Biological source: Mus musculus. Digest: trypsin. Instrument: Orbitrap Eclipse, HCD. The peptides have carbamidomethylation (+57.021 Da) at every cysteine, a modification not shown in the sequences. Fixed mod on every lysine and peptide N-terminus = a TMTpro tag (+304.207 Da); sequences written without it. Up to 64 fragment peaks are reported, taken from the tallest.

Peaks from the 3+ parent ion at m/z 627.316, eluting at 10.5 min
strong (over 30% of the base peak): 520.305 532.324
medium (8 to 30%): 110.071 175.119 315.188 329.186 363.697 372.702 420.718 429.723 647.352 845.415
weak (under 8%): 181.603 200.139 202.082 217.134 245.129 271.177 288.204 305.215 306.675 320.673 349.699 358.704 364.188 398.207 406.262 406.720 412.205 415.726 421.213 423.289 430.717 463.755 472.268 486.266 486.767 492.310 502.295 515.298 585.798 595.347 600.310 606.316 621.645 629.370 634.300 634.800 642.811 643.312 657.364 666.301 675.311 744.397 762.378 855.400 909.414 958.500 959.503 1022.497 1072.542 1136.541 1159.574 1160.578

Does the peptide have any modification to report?
Yes, this peptide has oxidation on M7.

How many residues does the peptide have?
It contains 13 residues.

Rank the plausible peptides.
TNHSNIM(ox)DDPFIR (secure, 99%)

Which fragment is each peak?
110.071,Imm-H
175.119,y1
202.082,int(SN)
217.134,int(PF-CO)
245.129,int(PF)
271.177,y2-NH3
288.204,y2
305.215,whole tag
320.673,b3-NH3++
329.186,b3++
363.697,b4-H2O++
364.188,b4-NH3++
372.702,b4++
406.262,b1
420.718,b5-H2O++
421.213,b5-NH3++
429.723,b5++
486.266,b6++
486.767,b6++ 13C
492.310,a2
502.295,b2-H2O
515.298,y4-NH3
520.305,b2
532.324,y4
621.645,precursor-NH3+++
629.370,a3
647.352,y5
657.364,b3
666.301,b9-NH3++
744.397,b4
762.378,y6
845.415,y7-CH4SO
909.414,y7
958.500,y8-CH4SO
959.503,y8-CH4SO 13C
1022.497,y8
1072.542,y9-CH4SO
1136.541,y9
1159.574,y10-CH4SO
1160.578,y10-CH4SO 13C